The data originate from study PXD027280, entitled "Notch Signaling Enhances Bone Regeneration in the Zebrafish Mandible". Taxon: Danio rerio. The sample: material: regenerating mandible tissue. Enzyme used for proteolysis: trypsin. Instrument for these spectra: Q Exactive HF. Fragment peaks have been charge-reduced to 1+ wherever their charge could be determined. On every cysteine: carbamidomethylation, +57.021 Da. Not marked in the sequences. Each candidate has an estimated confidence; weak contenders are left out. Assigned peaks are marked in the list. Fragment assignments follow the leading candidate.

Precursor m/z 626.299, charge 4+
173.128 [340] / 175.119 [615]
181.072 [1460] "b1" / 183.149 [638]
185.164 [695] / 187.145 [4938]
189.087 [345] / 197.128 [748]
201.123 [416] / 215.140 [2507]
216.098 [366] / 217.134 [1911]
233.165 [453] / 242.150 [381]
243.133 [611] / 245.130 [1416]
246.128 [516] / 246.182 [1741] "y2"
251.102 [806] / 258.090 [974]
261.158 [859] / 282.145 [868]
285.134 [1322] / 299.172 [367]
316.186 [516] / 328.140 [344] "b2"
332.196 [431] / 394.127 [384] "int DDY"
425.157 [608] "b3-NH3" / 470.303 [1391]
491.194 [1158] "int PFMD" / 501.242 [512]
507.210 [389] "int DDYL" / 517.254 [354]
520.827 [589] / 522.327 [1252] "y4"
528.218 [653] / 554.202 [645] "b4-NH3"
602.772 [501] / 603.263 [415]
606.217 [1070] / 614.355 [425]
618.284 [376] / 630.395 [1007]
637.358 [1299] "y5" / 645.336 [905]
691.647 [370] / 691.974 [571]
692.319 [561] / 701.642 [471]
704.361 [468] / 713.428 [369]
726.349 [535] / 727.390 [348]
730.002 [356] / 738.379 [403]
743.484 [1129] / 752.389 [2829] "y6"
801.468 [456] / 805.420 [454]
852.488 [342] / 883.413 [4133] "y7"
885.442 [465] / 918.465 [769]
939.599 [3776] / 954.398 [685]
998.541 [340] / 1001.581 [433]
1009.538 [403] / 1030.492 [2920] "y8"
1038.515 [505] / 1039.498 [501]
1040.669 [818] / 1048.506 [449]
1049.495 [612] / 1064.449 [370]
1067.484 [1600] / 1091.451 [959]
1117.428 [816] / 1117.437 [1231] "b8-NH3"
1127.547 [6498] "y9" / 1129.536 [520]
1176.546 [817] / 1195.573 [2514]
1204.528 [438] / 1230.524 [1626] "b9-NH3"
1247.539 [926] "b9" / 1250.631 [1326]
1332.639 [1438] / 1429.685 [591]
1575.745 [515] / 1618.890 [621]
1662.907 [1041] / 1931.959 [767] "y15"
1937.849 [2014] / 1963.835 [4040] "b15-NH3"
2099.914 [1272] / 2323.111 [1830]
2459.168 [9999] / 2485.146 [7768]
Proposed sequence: [Carbamyl]-HFNEYRDELKPFMDDYLVK
Probability correct: 0.75
Close rivals: HFNEYRDELK[Carbamyl]PFMDDYLVK [0.10]; something else [0.15]
Too few site-determining ions to place the modification firmly.
Protein match: Apolipoprotein A-Ib (apoa1b, A0A0R4IKF0); Organism: Danio rerio; Neutral mass: 2501.167 Da